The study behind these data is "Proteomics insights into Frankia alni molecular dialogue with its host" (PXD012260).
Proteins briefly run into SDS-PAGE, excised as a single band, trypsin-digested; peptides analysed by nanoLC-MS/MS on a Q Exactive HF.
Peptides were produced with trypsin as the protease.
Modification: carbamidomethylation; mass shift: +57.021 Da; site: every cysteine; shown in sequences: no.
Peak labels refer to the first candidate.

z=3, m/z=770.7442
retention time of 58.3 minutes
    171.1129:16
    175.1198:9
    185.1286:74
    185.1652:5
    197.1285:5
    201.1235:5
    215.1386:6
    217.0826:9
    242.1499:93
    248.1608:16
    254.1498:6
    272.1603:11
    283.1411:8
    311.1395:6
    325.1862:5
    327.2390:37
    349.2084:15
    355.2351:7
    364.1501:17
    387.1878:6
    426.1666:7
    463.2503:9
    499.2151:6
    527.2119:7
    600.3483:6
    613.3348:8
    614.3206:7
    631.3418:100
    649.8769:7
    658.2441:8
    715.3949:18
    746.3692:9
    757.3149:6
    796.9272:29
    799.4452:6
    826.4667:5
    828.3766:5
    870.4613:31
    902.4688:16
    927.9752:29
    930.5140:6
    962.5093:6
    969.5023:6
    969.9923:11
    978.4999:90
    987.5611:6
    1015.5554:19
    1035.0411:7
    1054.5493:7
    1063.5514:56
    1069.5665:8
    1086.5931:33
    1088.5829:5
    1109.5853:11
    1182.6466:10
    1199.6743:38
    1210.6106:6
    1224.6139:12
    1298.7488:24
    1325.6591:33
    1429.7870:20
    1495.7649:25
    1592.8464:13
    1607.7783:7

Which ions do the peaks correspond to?
internal LG = 171.11 | b(2)+ = 185.13 | internal IT-H2O = 197.13 | internal IT = 215.14 | internal TD = 217.08 | b(3)+ = 242.15 | y(2)+ = 248.16 | internal GIT-H2O = 254.15 | internal GIT = 272.16 | internal PAN = 283.14 | internal FY = 311.14 | a(4)+ = 327.24 | y(3)+ = 349.21 | b(4)+ = 355.24 | internal TDF = 364.15 | internal GITD = 387.19 | internal DFY = 426.17 | y(4)+ = 463.25 | internal TDFY = 527.21 | y(6)-H2O+ = 613.33 | y(6)-NH3+ = 614.32 | y(6)+ = 631.34 | y(12)++ = 649.88 | y(13)++ = 715.39 | y(7)+ = 746.37 | y(14)++ = 796.93 | y(15)++ = 870.46 | y(8)+ = 902.47 | y(16)++ = 927.98 | y(17)-H2O++ = 969.50 | y(17)-NH3++ = 969.99 | y(17)++ = 978.50 | y(9)+ = 1015.56 | y(18)++ = 1035.04 | y(19)-H2O++ = 1054.55 | y(19)++ = 1063.55 | y(10)-NH3+ = 1069.57 | y(10)+ = 1086.59 | y(11)-NH3+ = 1182.65 | y(11)+ = 1199.67 | y(12)+ = 1298.75 | y(13)+ = 1429.79 | y(14)+ = 1592.85

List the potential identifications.
ALGITDFYMVLALRDPANTTK (0.99)